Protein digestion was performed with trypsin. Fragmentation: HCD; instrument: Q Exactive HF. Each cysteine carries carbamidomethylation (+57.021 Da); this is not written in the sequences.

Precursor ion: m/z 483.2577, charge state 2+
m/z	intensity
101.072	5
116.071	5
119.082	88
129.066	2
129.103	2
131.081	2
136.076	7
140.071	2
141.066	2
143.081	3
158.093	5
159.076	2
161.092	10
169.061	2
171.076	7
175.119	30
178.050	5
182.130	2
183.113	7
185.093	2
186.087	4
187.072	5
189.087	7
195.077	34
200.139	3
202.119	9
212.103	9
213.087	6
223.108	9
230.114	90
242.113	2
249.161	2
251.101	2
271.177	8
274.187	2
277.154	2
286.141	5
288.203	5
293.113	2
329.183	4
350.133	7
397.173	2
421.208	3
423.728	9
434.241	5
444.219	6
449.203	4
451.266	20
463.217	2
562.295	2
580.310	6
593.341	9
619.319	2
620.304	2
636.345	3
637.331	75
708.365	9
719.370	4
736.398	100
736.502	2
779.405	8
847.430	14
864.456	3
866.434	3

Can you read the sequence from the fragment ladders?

The precursor appears at m/z 483.2577 with charge 2+; its neutral mass is 964.501 Da.

y series, reading in from the C-terminus, initial value water plus a proton (19.018):
y1 175.119: +156.101 = R
y2 288.203: +113.084 = L/I
y3 451.266: +163.063 = Y
y4 580.310: +129.044 = E
y5 637.331: +57.021 = G
y6 736.398: +99.067 = V
y7 864.456: +128.058 = Q
Spacing between the final y ion and MH+: 101.05 = T

We read the b series from the N-terminus, starting from a proton (1.007):
b2 230.114: +229.107 = a gap (could be Q + T, in either order)
b3 329.183: +99.069 = V

Assigned peptide TQVGEYIR, theoretical mass 964.498 Da. The ladders do not distinguish L from I.

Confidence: very high, 99%
Peak identities: y6 736.398, b2 230.114, y5 637.331, y1 175.119, y3 451.266, y7-NH3 847.430, y7-H2O++ 423.728, b2-H2O 212.103, a2 202.119, y2-NH3 271.177, Imm-Y 136.076, internal-GEY 350.133, y4 580.310, b2-NH3 213.087, internal-GE 187.072, y2 288.203, y3-NH3 434.241, internal-VGE 286.141, Imm-Q 101.072, y1-NH3 158.093, y6-NH3 719.370, b3 329.183, internal-VGEY 449.203, y7 864.456, internal-GEYI 463.217, y5-NH3 620.304, internal-YI-CO 249.161, internal-YI 277.154, y5-H2O 619.319, internal-GE-CO 159.076, y4-H2O 562.295, internal-GE-H2O 169.061, internal-EY 293.113